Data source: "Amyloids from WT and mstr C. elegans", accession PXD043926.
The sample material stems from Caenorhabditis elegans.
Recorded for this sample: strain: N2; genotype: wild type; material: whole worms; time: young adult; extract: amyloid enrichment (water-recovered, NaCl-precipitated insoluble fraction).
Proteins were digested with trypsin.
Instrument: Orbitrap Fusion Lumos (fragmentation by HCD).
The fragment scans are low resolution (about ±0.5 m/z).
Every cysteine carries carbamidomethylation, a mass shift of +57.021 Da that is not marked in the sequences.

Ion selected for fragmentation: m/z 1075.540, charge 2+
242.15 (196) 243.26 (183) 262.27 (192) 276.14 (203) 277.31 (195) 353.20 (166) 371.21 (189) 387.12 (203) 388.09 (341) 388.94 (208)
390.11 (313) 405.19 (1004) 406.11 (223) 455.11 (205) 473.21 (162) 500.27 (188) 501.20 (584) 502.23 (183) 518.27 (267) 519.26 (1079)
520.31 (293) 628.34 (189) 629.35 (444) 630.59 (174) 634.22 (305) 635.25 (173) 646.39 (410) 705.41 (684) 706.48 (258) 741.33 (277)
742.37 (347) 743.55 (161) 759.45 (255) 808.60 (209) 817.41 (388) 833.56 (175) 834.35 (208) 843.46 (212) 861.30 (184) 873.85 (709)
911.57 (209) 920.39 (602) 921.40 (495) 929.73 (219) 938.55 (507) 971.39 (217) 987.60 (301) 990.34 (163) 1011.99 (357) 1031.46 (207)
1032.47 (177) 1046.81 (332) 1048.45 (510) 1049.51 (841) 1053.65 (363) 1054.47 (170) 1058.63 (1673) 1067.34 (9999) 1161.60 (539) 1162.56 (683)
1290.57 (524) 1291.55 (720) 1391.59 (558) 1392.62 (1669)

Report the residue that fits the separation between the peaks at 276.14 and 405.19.
Difference 129.05, in line with glutamate (E) (residue mass 129.04).

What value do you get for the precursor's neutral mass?
The value is 2149.065 Da, the product of (m/z − 1.00728) and 2.

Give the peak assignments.
519.26 y4, 405.19 b3, 705.41 y6, 920.39 y8, 1391.59 y12, 1161.60 y10, 1290.57 y11, 1048.45 y9, 629.35 b5-NH3, 646.39 b5, 742.37 b6-NH3, 388.09 b3-NH3, 390.11 y3, 634.22 y5, 520.31 y4+i, 741.33 b6-H2O, 518.27 b4, 706.48 y6+i, 759.45 b6, 406.11 b3+i, 971.39 b8-H2O, 843.46 b7-NH3, 1031.46 y9-NH3, 387.12 b3-H2O, 276.14 b2, 743.55 b6-NH3+i

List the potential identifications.
QFELQLTELQSKADEQSR, 99%

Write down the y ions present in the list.
y3, y4, y5, y6, y8, y9, y10, y11 and y12.

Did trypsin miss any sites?
1 left uncut: after K12.